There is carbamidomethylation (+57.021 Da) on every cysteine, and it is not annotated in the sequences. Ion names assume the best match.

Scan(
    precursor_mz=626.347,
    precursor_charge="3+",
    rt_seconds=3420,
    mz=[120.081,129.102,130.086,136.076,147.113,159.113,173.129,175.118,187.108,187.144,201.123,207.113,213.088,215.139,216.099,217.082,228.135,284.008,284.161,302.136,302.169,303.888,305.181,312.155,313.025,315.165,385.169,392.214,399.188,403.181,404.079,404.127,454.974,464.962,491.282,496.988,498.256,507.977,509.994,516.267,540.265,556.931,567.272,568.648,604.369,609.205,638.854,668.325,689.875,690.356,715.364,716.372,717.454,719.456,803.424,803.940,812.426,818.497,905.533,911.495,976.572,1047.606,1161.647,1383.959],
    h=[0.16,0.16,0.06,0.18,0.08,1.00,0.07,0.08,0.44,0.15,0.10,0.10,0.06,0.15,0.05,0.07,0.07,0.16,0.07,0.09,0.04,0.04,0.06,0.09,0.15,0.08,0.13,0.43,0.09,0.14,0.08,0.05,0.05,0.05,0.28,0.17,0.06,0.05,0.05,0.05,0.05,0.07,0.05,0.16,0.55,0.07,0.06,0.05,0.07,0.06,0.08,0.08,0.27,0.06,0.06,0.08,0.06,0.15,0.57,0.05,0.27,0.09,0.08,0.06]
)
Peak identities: 159.113: a2; 905.533: y9; 604.369: y6; 187.108: b2; 392.214: y4; 491.282: y5; 717.454: y7; 976.572: y10; 129.102: y1-H2O; 818.497: y8; 187.144: TI-CO internal; 215.139: TI internal; 403.181: b4; 385.169: b4-H2O; 201.123: IS internal; 1047.606: y11; 302.136: b3; 1161.647: y12; 147.113: y1; 315.165: SLN internal; 217.082: DT internal; 228.135: LN internal; 173.129: IS-CO internal; 284.161: TIS-H2O internal; 812.426: b8-H2O; 305.181: y3; 498.256: b5-H2O; 130.086: y1-NH3; 516.267: b5; 302.169: TIS internal
ID: SVDTISLNAASTLLVSGTK, probability 99%
Modifications: none; Molecular formula: C80H141N21O30; Matched intensity: 68%; Backbone bonds with an ion: 15 of 18; Observed mass: 1876.019 Da; Order not shown by the fragments: S1-V2, S6-L7, G17-T18

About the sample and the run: Taxonomy: Homo sapiens. The experiment used HCD for fragmentation.